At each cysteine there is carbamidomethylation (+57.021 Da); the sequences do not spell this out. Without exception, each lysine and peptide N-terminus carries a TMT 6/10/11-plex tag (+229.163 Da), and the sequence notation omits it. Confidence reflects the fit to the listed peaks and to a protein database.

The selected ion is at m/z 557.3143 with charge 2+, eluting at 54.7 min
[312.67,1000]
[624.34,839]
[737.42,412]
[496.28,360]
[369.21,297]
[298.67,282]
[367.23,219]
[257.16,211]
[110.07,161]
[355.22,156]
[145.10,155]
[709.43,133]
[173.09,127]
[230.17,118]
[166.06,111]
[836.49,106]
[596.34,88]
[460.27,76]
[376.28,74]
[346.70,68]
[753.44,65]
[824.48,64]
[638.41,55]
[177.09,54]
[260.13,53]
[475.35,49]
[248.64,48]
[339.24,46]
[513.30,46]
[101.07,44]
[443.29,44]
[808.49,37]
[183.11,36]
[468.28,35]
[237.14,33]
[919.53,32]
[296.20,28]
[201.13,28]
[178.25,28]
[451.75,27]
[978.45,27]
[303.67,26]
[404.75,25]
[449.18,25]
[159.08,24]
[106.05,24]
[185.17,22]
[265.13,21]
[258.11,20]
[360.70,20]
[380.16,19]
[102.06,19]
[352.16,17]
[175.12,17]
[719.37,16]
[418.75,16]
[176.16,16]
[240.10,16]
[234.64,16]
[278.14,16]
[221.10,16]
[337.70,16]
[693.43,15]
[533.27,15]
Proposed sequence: HEQLVTAS (confidence 0.99)
Mods: only the fixed ones
Elemental formula: C45[13C]4H81N12[15N]O16
Mass error: +10.0 ppm
Explained intensity: 57%
Cleavages seen: 7 of 7
Source protein: Ferritin (Dhaf_2260, B8FST0)
Position in protein: 93-100
Measured neutral mass: 1112.614 Da
Termini: one end was not made by the enzyme
Order taken from the database: none
Matched peaks:
[312.67,1000] (?)
[624.34,839] (b3)
[737.42,412] (b4)
[496.28,360] (b2)
[369.21,297] (b4(2+))
[298.67,282] (?)
[367.23,219] (b1)
[257.16,211] (?)
[110.07,161] (imm H)
[355.22,156] (?)
[145.10,155] (internal-TA-CO)
[709.43,133] (a4)
[173.09,127] (internal-TA)
[230.17,118] (whole tag)
[166.06,111] (?)
[836.49,106] (b5)
[596.34,88] (a3)
[460.27,76] (b6-H2O(2+))
[376.28,74] (?)
[346.70,68] (?)
[753.44,65] (?)
[824.48,64] (?)
[638.41,55] (?)
[177.09,54] (y2)
[260.13,53] (y3-H2O)
[475.35,49] (?)
[248.64,48] (?)
[339.24,46] (a1)
[513.30,46] (?)
[101.07,44] (imm Q)
[443.29,44] (?)
[808.49,37] (a5)
[183.11,36] (internal-VT-H2O)
[468.28,35] (a2)
[237.14,33] (?)
[919.53,32] (b6-H2O)
[296.20,28] (?)
[201.13,28] (internal-VT)
[178.25,28] (?)
[451.75,27] (?)
[978.45,27] (?)
[303.67,26] (?)
[404.75,25] (?)
[449.18,25] (?)
[159.08,24] (y2-H2O)
[106.05,24] (y1)
[185.17,22] (?)
[265.13,21] (?)
[258.11,20] (internal-EQ)
[360.70,20] (b4-NH3(2+))
[380.16,19] (?)
[102.06,19] (imm E)
[352.16,17] (?)
[175.12,17] (?)
[719.37,16] (?)
[418.75,16] (b5(2+))
[176.16,16] (?)
[240.10,16] (internal-EQ-H2O)
[234.64,16] (?)
[278.14,16] (y3)
[221.10,16] (?)
[337.70,16] (?)
[693.43,15] (?)
[533.27,15] (?)

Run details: The biological source of the sample is Desulfitobacterium hafniense DCB-2. Sample conditions: strain: DCB-2; material: cells; extract: OFF-Gel peptide fraction; fraction: 04. Proteolysis was carried out with trypsin. For these measurements the instrument was Orbitrap Fusion Lumos and fragmentation was done by HCD.